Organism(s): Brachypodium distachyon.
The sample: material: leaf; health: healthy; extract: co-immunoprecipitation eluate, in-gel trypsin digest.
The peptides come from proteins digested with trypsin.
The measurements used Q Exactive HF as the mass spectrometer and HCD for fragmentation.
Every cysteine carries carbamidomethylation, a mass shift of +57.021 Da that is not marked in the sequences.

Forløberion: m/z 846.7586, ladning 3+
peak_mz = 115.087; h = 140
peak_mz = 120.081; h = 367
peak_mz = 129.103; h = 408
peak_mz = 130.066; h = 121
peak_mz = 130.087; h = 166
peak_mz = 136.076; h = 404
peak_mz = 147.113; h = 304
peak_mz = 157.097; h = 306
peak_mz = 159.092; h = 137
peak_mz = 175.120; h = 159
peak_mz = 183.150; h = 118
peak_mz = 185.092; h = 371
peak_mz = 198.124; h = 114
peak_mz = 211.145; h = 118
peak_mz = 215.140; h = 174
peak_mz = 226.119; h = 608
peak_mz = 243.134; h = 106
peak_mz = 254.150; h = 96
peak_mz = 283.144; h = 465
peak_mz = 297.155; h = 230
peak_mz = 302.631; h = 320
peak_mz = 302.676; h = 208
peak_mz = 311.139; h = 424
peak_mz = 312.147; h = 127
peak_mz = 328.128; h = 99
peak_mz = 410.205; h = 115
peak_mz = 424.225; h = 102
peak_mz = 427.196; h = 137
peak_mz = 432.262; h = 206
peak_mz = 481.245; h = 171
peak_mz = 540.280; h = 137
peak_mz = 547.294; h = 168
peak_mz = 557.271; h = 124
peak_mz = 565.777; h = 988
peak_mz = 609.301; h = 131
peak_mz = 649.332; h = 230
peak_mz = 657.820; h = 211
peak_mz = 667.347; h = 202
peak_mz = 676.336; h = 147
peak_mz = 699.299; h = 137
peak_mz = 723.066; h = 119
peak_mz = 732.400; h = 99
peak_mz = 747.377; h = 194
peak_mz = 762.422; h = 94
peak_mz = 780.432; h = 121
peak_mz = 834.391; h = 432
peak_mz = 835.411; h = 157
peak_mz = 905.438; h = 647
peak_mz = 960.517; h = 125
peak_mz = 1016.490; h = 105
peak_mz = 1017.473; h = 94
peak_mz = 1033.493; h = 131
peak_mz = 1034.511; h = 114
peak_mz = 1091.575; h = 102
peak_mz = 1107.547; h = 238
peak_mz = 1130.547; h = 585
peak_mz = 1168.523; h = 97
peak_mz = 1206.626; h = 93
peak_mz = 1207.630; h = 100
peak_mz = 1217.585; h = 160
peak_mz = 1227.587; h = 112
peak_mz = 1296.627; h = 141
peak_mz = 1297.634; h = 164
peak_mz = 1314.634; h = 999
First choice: YFIGSVLSGGGSVPSPQASAEDWVK (99%)
PTMs: none
Formula: C115H172N28O37
Error: +4.0 ppm
Backbone bonds with an ion: 16 of 24
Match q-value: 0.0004
Protein: Beta-glucosidase (LOC100822901, I1GNA2)
Protein positions: 70-94
Protein's organism: Brachypodium distachyon
Assigned peaks:
120.081 → F immonium
129.103 → y1-18
130.087 → y1-17
136.076 → Y immonium
147.113 → y1
157.097 → internal-PS-28
159.092 → W immonium
185.092 → internal-PS
198.124 → internal-PQ-28
226.119 → internal-PQ
283.144 → a2
297.155 → internal-PQA
311.139 → b2
410.205 → internal-PSPQ
424.225 → b3
432.262 → y3
481.245 → b4
547.294 → y4
557.271 → y10-17^2
565.777 → y10^2
609.301 → y11^2
649.332 → b6-18
657.820 → y12^2
667.347 → b6
676.336 → y5
747.377 → y6
762.422 → b7-18
780.432 → b7
834.391 → y7
905.438 → y8
1033.493 → y9
1107.547 → b12-18
1130.547 → y10
1206.626 → b13-18
1207.630 → b13-18+i
1217.585 → y11
1296.627 → y12-18
1297.634 → y12-18+i
1314.634 → y12